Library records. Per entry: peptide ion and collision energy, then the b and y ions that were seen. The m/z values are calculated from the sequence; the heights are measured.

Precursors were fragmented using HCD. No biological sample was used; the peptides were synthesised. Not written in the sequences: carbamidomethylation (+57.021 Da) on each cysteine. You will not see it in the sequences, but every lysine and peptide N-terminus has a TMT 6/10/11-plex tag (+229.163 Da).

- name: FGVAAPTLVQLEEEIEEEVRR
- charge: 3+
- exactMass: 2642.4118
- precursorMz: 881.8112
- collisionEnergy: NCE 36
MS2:
- 175.119   45 [y1]
- 215.648   7 [y3^2]
- 280.169   12 [y4^2]
- 331.220   3 [y2]
- 344.690   20 [y5^2]
- 377.239   19 [b1]
- 409.212   4 [y6^2]
- 430.288   11 [y3]
- 434.260   16 [b2]
- 465.754   17 [y7^2]
- 530.275   14 [y8^2]
- 533.328   29 [b3]
- 559.331   7 [y4]
- 594.796   17 [y9^2]
- 604.366   44 [b4]
- 659.318   4 [y10^2]
- 675.403   100 [b5]
- 688.374   8 [y5]
- 715.860   8 [y11^2]
- 772.456   1 [b6]
- 779.889   6 [y12^2]
- 873.503   44 [b7]
- 885.965   3 [y14^2]
- 930.500   7 [y7]
- 985.015   22 [y16^2]
- 986.587   38 [b8]
- 1020.534   11 [y17^2]
- 1056.053   20 [y18^2]
- 1059.543   6 [y8]
- 1085.656   26 [b9]
- 1105.587   5 [y19^2]
- 1134.098   23 [y20^2]
- 1188.585   8 [y9]
- 1213.714   10 [b10]
- 1235.157   15 [b20^2]
- 1317.628   9 [y10]
- 1326.798   3 [b11]
- 1430.712   7 [y11]
- 1455.841   3 [b12]
- 1558.771   5 [y12]
- 1584.883   2 [b13]
- 1657.839   3 [y13]
- 1713.926   2 [b14]
- 1969.024   1 [y16]

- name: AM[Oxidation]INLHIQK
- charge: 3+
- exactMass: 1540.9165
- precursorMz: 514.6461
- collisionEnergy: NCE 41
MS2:
- 301.207   17 [b1]
- 376.276   48 [y1]
- 377.742   15 [y4^2]
- 434.284   2 [y5^2]
- 448.243   22 [b2]
- 463.260   2 [b6^2]
- 504.334   100 [y2]
- 547.848   1 [y7^2]
- 561.327   12 [b3]
- 617.418   75 [y3]
- 675.370   40 [b4]
- 754.477   15 [y4]
- 788.454   22 [b5]
- 867.561   2 [y5]
- 981.604   2 [y6]

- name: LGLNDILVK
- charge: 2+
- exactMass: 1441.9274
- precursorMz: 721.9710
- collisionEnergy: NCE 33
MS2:
- 343.254   60 [b1]
- 376.276   100 [y1]
- 400.276   27 [b2]
- 475.344   44 [y2]
- 513.360   27 [b3]
- 588.428   38 [y3]
- 627.403   16 [b4]
- 701.512   66 [y4]
- 742.430   86 [b5]
- 816.539   10 [y5]
- 855.514   23 [b6]
- 930.582   16 [y6]
- 968.598   25 [b7]
- 1043.666   5 [y7]
- 1067.666   21 [b8]
- 1100.688   27 [y8]

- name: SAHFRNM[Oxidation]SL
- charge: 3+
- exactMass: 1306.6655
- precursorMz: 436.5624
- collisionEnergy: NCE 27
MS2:
- 110.071   58 [Imm-H]
- 132.102   58 [y1]
- 219.134   35 [y2]
- 263.153   77 [b3^2]
- 317.202   10 [b1]
- 336.687   13 [b4^2]
- 388.239   84 [b2]
- 414.738   13 [b5^2]
- 471.759   55 [b6^2]
- 525.298   32 [b3]
- 545.277   87 [b7^2]
- 588.793   100 [b8^2]
- 636.313   19 [y5]
- 783.382   52 [y6]

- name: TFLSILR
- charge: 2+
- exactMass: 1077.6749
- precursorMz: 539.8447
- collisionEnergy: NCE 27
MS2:
- 175.119   100 [y1]
- 288.203   4 [y2]
- 331.218   19 [b1]
- 478.286   5 [b2]
- 488.319   4 [y4]
- 591.370   10 [b3]
- 601.403   6 [y5]
- 678.402   16 [b4]
- 748.472   12 [y6]
- 791.486   35 [b5]
- 904.570   30 [b6]

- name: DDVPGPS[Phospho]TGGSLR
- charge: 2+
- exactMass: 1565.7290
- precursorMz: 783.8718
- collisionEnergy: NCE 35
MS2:
- 175.119   22 [y1]
- 288.203   2 [y2]
- 345.197   14 [b1]
- 375.235   1 [y3]
- 432.257   2 [y4]
- 460.224   100 [b2]
- 489.278   4 [y5]
- 559.292   43 [b3]
- 590.326   8 [y6]
- 656.345   3 [b4]
- 713.367   15 [b5]
- 1008.451   1 [y10]

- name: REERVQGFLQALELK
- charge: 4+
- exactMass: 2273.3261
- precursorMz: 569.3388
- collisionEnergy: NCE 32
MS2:
- 245.184   4 [y2^2]
- 366.247   1 [y4^2]
- 376.276   51 [y1]
- 411.230   2 [b8^3]
- 448.924   5 [b9^3]
- 489.360   58 [y2]
- 491.611   54 [b10^3]
- 515.290   42 [b11^3]
- 552.984   4 [b12^3]
- 595.998   9 [b13^3]
- 616.341   6 [b8^2]
- 618.402   59 [y3]
- 672.883   20 [b9^2]
- 731.486   12 [y4]
- 736.912   55 [b10^2]
- 772.431   100 [b11^2]
- 802.524   6 [y5]
- 828.973   24 [b12^2]
- 893.494   24 [b13^2]

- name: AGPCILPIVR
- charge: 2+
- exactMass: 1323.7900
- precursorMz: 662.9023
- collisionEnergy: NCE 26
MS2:
- 175.119   89 [y1]
- 274.187   8 [y2]
- 301.207   95 [b1]
- 358.229   47 [b2]
- 484.324   20 [y4]
- 597.408   16 [y5]
- 615.312   9 [b4]
- 728.396   35 [b5]
- 841.480   100 [b6]
- 967.576   45 [y8]
- 1024.597   79 [y9]
- 1051.617   33 [b8]
- 1150.686   66 [b9]

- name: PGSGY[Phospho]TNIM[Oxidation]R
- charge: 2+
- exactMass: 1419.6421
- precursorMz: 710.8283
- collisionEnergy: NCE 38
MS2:
- 175.119   100 [y1]
- 322.154   7 [y2]
- 327.223   3 [b1]
- 384.244   18 [b2]
- 435.238   3 [y3]
- 471.276   14 [b3]
- 528.298   11 [b4]
- 771.328   25 [b5]
- 872.375   9 [b6]
- 950.380   2 [y7]
- 986.418   51 [b7]
- 1094.434   2 [y9]
- 1099.502   23 [b8]
- 1246.538   7 [b9]

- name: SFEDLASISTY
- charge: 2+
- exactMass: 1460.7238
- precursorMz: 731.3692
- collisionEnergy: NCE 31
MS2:
- 182.081   19 [y1]
- 283.129   25 [y2]
- 317.202   1 [b1]
- 370.161   6 [y3]
- 464.271   3 [b2]
- 593.313   7 [b3]
- 708.340   87 [b4]
- 821.424   61 [b5]
- 892.461   89 [b6]
- 979.493   100 [b7]
- 1092.578   19 [b8]
- 1179.609   16 [b9]

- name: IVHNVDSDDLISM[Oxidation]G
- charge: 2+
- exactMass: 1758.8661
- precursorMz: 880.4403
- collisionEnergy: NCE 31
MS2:
- 223.075   9 [y2]
- 310.107   15 [y3]
- 343.254   3 [b1]
- 423.191   3 [y4]
- 442.323   4 [b2]
- 497.780   3 [b7^2]
- 555.293   7 [b8^2]
- 579.382   5 [b3]
- 612.807   100 [b9^2]
- 669.349   29 [b10^2]
- 693.424   5 [b4]
- 725.891   3 [b11^2]
- 769.407   2 [b12^2]
- 792.493   5 [b5]
- 907.520   5 [b6]
- 1109.579   2 [b8]
- 1224.606   12 [b9]
- 1337.690   10 [b10]
- 1450.774   6 [b11]

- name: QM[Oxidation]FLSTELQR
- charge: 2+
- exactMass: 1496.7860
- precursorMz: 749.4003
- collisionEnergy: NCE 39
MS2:
- 175.119   100 [y1]
- 303.178   14 [y2]
- 358.229   93 [b1]
- 416.262   52 [y3]
- 505.264   13 [b2]
- 545.304   14 [y4]
- 646.352   15 [y5]
- 652.333   16 [b3]
- 733.384   25 [y6]
- 765.417   11 [b4]
- 846.468   20 [y7]
- 852.449   5 [b5]
- 953.496   3 [b6]
- 993.536   23 [y8]
- 1082.539   9 [b7]
- 1195.623   2 [b8]